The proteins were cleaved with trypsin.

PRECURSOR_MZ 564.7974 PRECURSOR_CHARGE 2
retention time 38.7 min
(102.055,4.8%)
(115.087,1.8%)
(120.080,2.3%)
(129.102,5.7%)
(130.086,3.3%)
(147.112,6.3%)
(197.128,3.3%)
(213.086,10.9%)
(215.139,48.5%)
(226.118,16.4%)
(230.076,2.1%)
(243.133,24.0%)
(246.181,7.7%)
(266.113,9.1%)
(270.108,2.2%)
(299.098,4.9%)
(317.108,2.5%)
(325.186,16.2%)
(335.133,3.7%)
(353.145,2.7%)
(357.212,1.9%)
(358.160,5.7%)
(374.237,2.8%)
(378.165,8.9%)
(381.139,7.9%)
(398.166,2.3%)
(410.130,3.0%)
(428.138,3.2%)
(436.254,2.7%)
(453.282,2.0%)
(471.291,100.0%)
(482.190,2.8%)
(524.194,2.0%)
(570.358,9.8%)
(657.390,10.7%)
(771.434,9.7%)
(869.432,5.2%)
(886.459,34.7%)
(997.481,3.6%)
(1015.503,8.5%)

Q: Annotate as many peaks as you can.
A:
- imm(E), 102.055
- y1-H2O, 129.102
- y1-NH3, 130.086
- y1, 147.112
- int VP, 197.128
- a2, 215.139
- int PQ, 226.118
- int DN, 230.076
- b2, 243.133
- y2, 246.181
- int DNS-H2O, 299.098
- int DNS, 317.108
- int VPQ, 325.186
- y3-NH3, 357.212
- b3, 358.160
- y3, 374.237
- y4-H2O, 453.282
- y4, 471.291
- y5, 570.358
- y6, 657.390
- y7, 771.434
- y8-NH3, 869.432
- y8, 886.459
- y9, 1015.503

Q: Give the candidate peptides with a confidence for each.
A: LEDNSVPQVK
Chance of being right: 99%
Also possible: none close

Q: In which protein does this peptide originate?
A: Pyruvate dehydrogenase E1 component subunit beta, mitochondrial (Pdhb, Q9D051, Mus musculus), residues 338 to 347.

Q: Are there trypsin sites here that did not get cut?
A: Missed sites: 0.

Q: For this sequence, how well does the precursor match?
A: theoretical_mz=564.7984; error=-1.8 ppm.

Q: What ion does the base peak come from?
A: For m/z 471.291, the assignment is y4: the last 4 residues (PQVK), charge 1+.